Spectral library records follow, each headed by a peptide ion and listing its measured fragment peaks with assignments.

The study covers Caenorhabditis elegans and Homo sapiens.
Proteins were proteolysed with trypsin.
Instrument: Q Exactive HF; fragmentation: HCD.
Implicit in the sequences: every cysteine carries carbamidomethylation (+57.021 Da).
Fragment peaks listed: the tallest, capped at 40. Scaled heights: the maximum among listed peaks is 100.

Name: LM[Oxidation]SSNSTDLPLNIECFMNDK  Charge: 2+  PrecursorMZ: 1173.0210
180.102|43
219.150|10
261.127|25 "b2"
286.140|11
303.662|41
325.184|14
341.219|10 "int LNI"
348.158|9 "b3"
376.185|18 "y3"
507.224|19 "y4"
555.239|11
654.295|18 "y5"
814.324|17 "y6"
943.356|26 "y7"
1015.462|11
1056.468|13 "y8"
1170.482|14 "y9"
1359.697|15
1362.625|13 "y11-H2O"
1380.630|100 "y11"
1381.606|41
1408.746|15
1493.720|13 "y12"
1609.719|12
2309.719|11
Confidence in the match: confident

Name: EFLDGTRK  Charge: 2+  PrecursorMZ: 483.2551
70.065|39
72.081|20
84.044|11 "Imm-E-H2O"
84.081|15 "Imm-K-NH3"
86.096|100 "Imm-L/I"
101.071|7
102.055|11 "a1"
110.071|17
120.080|20 "Imm-F"
129.102|13 "y1-H2O"
130.086|7 "y1-NH3"
136.076|5
143.118|5
147.113|10 "y1"
169.097|5
175.119|11
187.108|9
187.144|37
215.139|15
231.112|24
233.165|5
249.123|44 "a2"
258.144|7
259.108|8 "b2-H2O"
277.118|13 "b2"
296.122|6
322.137|6
333.187|11
340.147|6
365.178|8
393.173|5
448.211|6
457.250|5
461.282|43 "y4"
558.297|5 "y5-H2O"
561.297|6
576.308|31 "y5"
682.361|15
689.393|19 "y6"
753.393|10
Confidence in the match: confident

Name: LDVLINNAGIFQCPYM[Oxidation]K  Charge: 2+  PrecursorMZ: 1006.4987
147.112|26 "y1"
171.112|11 "int GI"
175.118|10
190.053|70
199.180|15
213.160|14 "int VL"
215.138|14
229.118|30 "b2"
243.134|9
260.195|12
288.200|9
294.146|17 "y2"
303.646|59
328.186|100 "b3"
337.891|9
370.119|10
413.274|20 "a4"
441.269|30 "b4"
458.261|10
487.263|16
490.264|31 "y4-CH4SO"
554.263|47 "y4"
650.292|13 "y5-CH4SO"
697.264|10 "y5-NH3"
714.292|18 "y5"
728.540|10
822.943|10
825.329|11 "y6-NH3"
925.430|25
989.429|26 "y7"
1095.538|15
1144.460|9
1159.520|19 "y9"
1166.567|19 "y10-CH4SO"
1281.597|11
1333.620|9
1344.573|10
1394.647|24 "y12-CH4SO"
1458.630|14 "y12"
2005.442|10
Confidence in the match: confident